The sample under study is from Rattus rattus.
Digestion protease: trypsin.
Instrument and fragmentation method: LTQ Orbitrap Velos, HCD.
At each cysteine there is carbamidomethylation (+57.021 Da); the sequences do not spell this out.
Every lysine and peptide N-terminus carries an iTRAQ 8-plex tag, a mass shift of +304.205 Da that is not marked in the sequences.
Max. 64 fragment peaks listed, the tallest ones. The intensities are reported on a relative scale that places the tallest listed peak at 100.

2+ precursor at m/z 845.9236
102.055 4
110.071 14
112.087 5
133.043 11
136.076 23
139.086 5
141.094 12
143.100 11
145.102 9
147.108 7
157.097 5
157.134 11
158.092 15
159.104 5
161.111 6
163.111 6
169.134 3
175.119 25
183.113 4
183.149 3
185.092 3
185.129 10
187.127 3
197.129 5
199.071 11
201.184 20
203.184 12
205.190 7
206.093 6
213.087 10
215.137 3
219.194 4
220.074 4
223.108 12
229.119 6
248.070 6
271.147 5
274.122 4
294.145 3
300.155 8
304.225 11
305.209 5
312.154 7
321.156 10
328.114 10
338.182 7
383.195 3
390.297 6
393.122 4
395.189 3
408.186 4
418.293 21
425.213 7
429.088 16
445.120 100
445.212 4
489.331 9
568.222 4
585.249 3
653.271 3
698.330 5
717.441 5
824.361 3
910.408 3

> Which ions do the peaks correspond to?
175.12 y1, 338.18 y2, 425.21 y3, 585.25 y4, 698.33 y5, 418.29 b1, 489.33 b2, 717.44 b4, 158.09 y1-17, 321.16 y2-17, 408.19 y3-17, 568.22 y4-17, 910.41 y7-64, 390.30 a1, 300.16 int(ALD), 102.06 E immonium, 112.09 R-17 immonium, 133.04 C(cam) immonium, 136.08 Y immonium, 305.21 tag ion

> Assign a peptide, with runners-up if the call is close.
  LALDM(ox)EICSYR (confidence 99%)

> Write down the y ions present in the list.
y1, y2, y3, y4 and y5.

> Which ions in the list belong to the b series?
b1, b2 and b4.

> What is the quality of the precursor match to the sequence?
The computed m/z is 845.9259; the error is therefore -2.7 ppm.

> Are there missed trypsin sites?
No site was missed.